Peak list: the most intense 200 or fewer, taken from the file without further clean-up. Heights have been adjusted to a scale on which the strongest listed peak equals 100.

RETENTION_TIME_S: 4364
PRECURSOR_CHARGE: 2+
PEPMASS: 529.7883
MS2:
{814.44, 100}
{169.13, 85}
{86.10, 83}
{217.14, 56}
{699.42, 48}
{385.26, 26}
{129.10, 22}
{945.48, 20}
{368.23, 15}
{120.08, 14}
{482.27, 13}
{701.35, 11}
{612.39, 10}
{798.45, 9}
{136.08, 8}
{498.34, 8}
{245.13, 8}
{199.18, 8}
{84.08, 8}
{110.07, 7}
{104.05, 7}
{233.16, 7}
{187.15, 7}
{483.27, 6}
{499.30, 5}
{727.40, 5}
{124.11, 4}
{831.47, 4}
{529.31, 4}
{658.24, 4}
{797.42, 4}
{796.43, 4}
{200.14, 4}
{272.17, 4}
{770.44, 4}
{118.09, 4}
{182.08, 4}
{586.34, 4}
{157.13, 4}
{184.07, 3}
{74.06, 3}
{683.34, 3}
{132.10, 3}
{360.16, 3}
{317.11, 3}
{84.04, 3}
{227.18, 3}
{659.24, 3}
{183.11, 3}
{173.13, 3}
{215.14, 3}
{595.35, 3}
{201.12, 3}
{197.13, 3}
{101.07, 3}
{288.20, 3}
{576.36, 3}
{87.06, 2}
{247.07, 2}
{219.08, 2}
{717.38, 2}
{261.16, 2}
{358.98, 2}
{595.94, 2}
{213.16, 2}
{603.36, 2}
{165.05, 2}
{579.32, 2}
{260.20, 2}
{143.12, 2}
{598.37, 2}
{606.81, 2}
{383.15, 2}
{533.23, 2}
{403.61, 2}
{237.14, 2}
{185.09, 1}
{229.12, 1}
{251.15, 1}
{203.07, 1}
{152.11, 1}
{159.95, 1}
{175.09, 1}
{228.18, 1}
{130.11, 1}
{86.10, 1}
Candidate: LMDSNLPRL
Confidence: 99%
Next best: n/a
Formula: C45H79N13O14S
Monoisotopic mass: 1057.5590 Da
Precursor error: +2.9 ppm
Bonds covered: 8 of 8
Protein: Huntingtin (HTT, P42858)
Observed mass: 1057.562 Da
Annotated peaks: 132.10 y1, 288.20 y2, 385.26 y3, 498.34 y4, 612.39 y5, 699.42 y6, 814.44 y7, 945.48 y8, 245.13 b2, 360.16 b3, 368.23 y3-NH3, 595.35 y5-NH3, 796.43 y7-H2O, 797.42 y7-NH3, 217.14 a2, 203.07 int(DS), 219.08 int(MD-CO), 247.07 int(MD), 317.11 int(DSN), 86.10 immonium L/I, 87.06 immonium N, 104.05 immonium M

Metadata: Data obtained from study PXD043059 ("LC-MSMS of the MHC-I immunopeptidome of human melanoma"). Organism(s): Homo sapiens. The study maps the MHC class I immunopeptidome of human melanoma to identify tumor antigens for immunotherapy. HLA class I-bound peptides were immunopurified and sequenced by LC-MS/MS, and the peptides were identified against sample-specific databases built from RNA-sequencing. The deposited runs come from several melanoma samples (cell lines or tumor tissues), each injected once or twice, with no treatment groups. Experimental condition: extract: MHC class I immunoprecipitated peptides. Protease digestion: not performed. Instrument for these spectra: orbitrap.